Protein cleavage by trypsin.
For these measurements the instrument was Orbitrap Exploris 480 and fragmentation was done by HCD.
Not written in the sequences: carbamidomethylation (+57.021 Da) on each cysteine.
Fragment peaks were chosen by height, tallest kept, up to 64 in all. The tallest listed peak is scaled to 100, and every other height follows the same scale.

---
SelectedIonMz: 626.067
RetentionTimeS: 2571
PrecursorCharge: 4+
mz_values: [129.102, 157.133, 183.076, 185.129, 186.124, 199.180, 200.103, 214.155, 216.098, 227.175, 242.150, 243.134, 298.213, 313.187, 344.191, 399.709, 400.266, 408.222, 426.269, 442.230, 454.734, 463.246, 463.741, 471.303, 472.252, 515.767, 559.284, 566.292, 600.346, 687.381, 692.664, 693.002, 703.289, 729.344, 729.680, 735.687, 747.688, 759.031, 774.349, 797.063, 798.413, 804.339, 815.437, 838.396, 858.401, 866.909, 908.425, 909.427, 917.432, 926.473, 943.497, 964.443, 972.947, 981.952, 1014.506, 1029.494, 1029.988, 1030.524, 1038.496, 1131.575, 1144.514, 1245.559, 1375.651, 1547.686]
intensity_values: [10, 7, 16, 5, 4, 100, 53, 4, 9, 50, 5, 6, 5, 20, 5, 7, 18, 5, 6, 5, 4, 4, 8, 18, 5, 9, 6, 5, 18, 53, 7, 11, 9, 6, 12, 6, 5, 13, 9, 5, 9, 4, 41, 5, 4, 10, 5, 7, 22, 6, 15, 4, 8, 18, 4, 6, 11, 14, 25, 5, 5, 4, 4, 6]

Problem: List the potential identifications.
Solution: {"ILAQLETGKGDDETSQQSEAPRK": "99%"}

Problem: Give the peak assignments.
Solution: 400.266 y3; 471.303 y4; 600.346 y5; 687.381 y6; 344.191 y6^2; 815.437 y7; 408.222 y7^2; 943.497 y8; 472.252 y8^2; 1030.524 y9; 515.767 y9^2; 1131.575 y10; 566.292 y10^2; 1375.651 y12; 1547.686 y14; 774.349 y14^2; 838.396 y15^2; 866.909 y16^2; 917.432 y17^2; 981.952 y18^2; 1038.496 y19^2; 692.664 y19^3; 759.031 y21^3; 227.175 b2; 298.213 b3; 426.269 b4; 129.102 y1-18; 798.413 y7-17; 399.709 y7-17^2; 926.473 y8-17; 463.246 y8-18^2; 463.741 y8-17^2; 858.401 y16-17^2; 908.425 y17-18^2; 972.947 y18-18^2; 1029.494 y19-18^2; 1029.988 y19-17^2; 199.180 a2; 157.133 int LA-28; 185.129 int LA; 186.124 int GK; 200.103 int AQ; 214.155 int QL-28; 216.098 int SQ; 242.150 int QL; 243.134 int LE; 313.187 int LAQ; 442.230 int AQLE; 693.002 y19^3 13C

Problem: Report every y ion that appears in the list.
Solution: y3, y4, y5, y6, y7, y8, y9, y10, y12, y14, y15, y16, y17, y18, y19 and y21.